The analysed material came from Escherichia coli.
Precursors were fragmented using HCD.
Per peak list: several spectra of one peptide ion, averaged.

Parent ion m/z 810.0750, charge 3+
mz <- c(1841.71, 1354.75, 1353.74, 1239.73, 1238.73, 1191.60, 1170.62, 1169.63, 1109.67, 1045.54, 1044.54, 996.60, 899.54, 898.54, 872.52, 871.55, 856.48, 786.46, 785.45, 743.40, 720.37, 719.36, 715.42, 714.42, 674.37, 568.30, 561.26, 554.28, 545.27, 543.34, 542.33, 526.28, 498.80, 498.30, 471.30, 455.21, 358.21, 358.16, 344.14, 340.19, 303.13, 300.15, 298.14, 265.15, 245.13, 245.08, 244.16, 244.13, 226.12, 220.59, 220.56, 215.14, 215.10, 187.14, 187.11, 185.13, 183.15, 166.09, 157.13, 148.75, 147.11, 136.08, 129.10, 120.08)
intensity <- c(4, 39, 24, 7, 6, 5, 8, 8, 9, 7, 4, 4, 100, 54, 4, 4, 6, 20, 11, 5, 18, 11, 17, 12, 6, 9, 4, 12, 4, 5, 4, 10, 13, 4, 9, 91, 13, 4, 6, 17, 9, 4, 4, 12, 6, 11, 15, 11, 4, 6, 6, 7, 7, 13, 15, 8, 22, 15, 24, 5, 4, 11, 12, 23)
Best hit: TISYNLPVYN[Deamidated]AFGMIEQEIPK
Confidence: 0.85
Mods: deamidation on N10
Calculated mass: 2427.2032 Da
Matched intensity: 13%
Protein match: Curved DNA-binding protein (cbpA, P36659)
Location: 138-158
Protein's organism: Escherichia coli
Fragment matches:
Imm-F: 120.08
y1-H2O: 129.10
Imm-Y: 136.08
y1: 147.11
a2: 187.14
b2: 215.14
y2: 244.16
b5-H2O: 561.26
y6: 743.40
y7: 856.48
y9: 1044.54
y10: 1191.60